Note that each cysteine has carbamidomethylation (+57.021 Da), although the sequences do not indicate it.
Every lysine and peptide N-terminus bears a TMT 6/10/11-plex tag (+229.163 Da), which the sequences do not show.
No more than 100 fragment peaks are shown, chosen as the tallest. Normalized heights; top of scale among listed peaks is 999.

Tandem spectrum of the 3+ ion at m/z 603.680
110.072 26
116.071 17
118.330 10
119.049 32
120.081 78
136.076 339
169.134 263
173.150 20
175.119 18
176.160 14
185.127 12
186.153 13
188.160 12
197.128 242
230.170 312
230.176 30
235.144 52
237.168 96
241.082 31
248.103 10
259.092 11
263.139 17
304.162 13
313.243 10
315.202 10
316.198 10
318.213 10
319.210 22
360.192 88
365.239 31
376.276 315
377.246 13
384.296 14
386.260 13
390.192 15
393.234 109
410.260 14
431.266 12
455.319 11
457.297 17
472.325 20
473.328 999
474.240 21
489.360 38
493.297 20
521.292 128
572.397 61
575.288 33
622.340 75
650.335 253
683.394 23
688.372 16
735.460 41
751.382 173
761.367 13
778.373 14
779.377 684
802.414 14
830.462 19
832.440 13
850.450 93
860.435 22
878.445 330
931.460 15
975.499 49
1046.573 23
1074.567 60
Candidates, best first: {"YQEEVPVYVPK": "almost certain"}
Formula: C80[13C]8H135N15[15N]2O23; Monoisotopic mass: 1808.0126 Da; Backbone bonds with an ion: 10 of 10; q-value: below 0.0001; Species: Homo sapiens; Residues the ladder does not order: none
Annotated peaks:
| m/z | ion |
|---|---|
| 473.33 | y2 |
| 779.38 | b4 |
| 136.08 | imm(Y) |
| 878.45 | b5 |
| 376.28 | y1 |
| 230.17 | whole tag |
| 169.13 | int. VP-CO |
| 650.34 | b3 |
| 197.13 | int. VP |
| 751.38 | a4 |
| 521.29 | b2 |
| 393.23 | b1 |
| 237.17 | y2 2+ |
| 850.45 | a5 |
| 360.19 | int. PVY |
| 622.34 | a3 |
| 572.40 | y3 |
| 1074.57 | b7 |
| 235.14 | int. VY-CO |
| 975.50 | b6 |
| 735.46 | y4 |
| 241.08 | int. EE-H2O |
| 365.24 | a1 |
| 1046.57 | a7 |
| 860.44 | b5-H2O |
| 493.30 | a2 |
| 263.14 | int. VY |
| 761.37 | b4-H2O |
| 259.09 | int. EE |
| 455.32 | y2-H2O |

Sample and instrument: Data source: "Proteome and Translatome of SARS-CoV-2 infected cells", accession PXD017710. Organism of origin: Homo sapiens. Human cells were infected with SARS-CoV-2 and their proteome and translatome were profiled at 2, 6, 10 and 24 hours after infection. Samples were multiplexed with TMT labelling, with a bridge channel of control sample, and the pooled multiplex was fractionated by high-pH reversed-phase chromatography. Conditions of this sample: run type: fraction series; material: cells; fraction: 3. Cleavage enzyme: trypsin. Setup: Q Exactive HF, HCD.